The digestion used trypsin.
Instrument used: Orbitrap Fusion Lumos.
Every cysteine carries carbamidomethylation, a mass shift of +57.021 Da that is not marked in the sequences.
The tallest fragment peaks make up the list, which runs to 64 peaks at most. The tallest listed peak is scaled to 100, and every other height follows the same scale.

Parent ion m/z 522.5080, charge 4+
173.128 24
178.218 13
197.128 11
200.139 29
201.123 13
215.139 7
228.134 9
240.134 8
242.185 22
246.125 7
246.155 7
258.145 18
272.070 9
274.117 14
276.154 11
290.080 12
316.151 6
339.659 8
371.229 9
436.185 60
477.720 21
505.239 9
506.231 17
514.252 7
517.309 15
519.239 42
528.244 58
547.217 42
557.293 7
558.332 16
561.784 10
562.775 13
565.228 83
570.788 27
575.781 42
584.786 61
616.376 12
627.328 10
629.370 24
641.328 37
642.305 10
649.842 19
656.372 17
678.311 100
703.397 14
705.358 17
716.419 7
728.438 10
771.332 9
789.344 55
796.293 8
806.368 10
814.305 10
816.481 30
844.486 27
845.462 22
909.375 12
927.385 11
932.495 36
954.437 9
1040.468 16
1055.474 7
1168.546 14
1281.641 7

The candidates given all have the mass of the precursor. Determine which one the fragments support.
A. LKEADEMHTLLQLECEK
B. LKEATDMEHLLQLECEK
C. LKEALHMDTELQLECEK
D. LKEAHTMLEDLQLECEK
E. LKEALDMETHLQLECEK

Answer: A
Matching b and y ions: 17 for A, 15 for B, 13 for C, 13 for D and 13 for E.

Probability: 99%
Peak identities: {"y2": 276.15, "y3": 436.19, "y4": 565.23, "y5": 678.31, "y5²⁺": 339.66, "y6": 806.37, "b2": 242.19, "b3": 371.23, "b5": 557.29, "b8": 954.44, "b8²⁺": 477.72, "b9": 1055.47, "b9²⁺": 528.24, "b10²⁺": 584.79, "b11": 1281.64, "b11²⁺": 641.33, "b12²⁺": 705.36, "y2-H2O": 258.15, "y4-H2O": 547.22, "y6-NH3": 789.34, "b9-H2O²⁺": 519.24, "b10-H2O²⁺": 575.78, "int TL-H2O": 197.13, "int TL": 215.14, "int EC-H2O": 272.07, "int EC": 290.08}